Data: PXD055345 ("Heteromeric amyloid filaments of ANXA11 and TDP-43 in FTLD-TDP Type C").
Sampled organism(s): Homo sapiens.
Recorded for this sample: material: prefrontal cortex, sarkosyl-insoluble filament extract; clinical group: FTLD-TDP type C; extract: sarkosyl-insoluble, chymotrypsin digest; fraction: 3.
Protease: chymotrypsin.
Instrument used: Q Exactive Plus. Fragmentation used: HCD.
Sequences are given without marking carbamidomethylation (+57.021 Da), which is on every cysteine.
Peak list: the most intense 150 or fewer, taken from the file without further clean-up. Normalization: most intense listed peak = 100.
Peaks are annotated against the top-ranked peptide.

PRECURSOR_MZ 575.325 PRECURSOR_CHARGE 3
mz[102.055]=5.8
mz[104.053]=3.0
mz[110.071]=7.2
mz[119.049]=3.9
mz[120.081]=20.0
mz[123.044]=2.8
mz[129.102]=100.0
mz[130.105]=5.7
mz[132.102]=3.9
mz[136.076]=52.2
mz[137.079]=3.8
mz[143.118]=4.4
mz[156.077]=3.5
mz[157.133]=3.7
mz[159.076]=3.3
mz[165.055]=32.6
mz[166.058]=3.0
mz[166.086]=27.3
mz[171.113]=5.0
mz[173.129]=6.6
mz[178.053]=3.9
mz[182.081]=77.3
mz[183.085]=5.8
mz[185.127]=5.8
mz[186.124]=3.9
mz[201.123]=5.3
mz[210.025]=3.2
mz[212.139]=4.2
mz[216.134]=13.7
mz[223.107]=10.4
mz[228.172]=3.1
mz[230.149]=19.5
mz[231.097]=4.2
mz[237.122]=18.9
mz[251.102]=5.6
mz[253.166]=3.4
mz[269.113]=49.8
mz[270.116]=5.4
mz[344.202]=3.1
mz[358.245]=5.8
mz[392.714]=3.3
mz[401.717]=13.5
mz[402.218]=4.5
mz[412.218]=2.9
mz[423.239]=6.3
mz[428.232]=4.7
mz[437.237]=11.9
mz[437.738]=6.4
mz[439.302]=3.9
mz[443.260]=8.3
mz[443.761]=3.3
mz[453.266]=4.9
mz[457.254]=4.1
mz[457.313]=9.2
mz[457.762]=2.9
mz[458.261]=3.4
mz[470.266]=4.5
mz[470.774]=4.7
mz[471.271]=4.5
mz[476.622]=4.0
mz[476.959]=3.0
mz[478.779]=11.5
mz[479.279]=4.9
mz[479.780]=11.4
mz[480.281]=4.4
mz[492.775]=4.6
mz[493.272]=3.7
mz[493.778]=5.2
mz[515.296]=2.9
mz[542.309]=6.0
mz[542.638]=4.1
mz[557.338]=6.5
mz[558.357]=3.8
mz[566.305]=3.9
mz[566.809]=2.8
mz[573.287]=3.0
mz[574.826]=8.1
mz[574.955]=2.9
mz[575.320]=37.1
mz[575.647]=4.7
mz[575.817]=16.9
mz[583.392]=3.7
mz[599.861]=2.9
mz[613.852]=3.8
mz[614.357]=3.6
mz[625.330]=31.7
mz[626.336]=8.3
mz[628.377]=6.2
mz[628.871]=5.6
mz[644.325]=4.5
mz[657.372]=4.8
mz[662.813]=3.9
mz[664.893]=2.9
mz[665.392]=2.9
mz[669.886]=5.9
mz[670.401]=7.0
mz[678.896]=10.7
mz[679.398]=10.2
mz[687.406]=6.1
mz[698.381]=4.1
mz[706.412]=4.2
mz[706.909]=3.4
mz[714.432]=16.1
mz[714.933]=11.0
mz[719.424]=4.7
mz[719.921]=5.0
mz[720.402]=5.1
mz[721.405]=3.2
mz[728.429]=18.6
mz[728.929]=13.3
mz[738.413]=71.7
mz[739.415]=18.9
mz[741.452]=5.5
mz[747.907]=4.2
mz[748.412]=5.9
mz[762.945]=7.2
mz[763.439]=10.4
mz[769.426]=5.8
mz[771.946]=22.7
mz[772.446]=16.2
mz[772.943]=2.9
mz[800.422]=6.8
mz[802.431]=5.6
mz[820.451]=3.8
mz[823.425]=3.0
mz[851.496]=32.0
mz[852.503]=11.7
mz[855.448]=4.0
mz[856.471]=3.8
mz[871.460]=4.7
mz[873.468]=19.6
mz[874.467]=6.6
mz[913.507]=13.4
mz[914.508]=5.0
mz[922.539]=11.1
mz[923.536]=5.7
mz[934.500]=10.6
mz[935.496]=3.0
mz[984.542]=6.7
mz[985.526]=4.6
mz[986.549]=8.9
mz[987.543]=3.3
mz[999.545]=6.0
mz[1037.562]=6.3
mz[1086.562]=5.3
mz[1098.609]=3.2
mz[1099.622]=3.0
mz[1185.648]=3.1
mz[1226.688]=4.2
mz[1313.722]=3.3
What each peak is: 182.081 y1+, 269.113 y2+, 625.330 y5+, 738.413 y6+, 851.496 y7+, 922.539 y8+, 1037.562 y9+, 747.907 y13++, 230.149 b2+, 358.245 b3+, 457.313 b4+, 558.357 b5+, 687.406 b6+, 344.202 b6++, 802.431 b7+, 401.717 b7++, 873.468 b8+, 437.237 b8++, 986.549 b9+, 493.778 b9++, 628.377 b11++, 678.896 b12++, 728.429 b13++, 771.946 b14++, 251.102 y2-H2O+, 720.402 y6-H2O+, 212.139 b2-H2O+, 171.113 b3-NH3++, 439.302 b4-H2O+, 392.714 b7-H2O++, 855.448 b8-H2O+, 428.232 b8-H2O++, 669.886 b12-H2O++, 719.424 b13-H2O++, 719.921 b13-NH3++, 762.945 b14-H2O++, 763.439 b14-NH3++, 575.320 prec+++, 157.133 int. AL-CO, 173.129 int. VT-CO, 185.127 int. AL, 201.123 int. VT, 228.172 int. KV, 231.097 int. TE, 458.261 int. KVTE, 102.055 imm(E), 136.076 imm(Y), 137.079 imm(Y) isotope, 183.085 y1+ isotope, 270.116 y2+ isotope, 402.218 b7++ isotope, 437.738 b8++ isotope, 626.336 y5+ isotope, 679.398 b12++ isotope, 721.405 y6-H2O+ isotope, 728.929 b13++ isotope, 739.415 y6+ isotope, 748.412 y13++ isotope, 772.446 b14++ isotope, 772.943 b14++ 2nd isotope, 852.503 y7+ isotope, 874.467 b8+ isotope, 923.536 y8+ isotope
Leading candidate: TKKVTEDALIRTVSY, very strong
Intensity explained: 55%; Taxon: Homo sapiens; Measured neutral mass: 1722.953 Da; Stretches of unproven order: T1-K2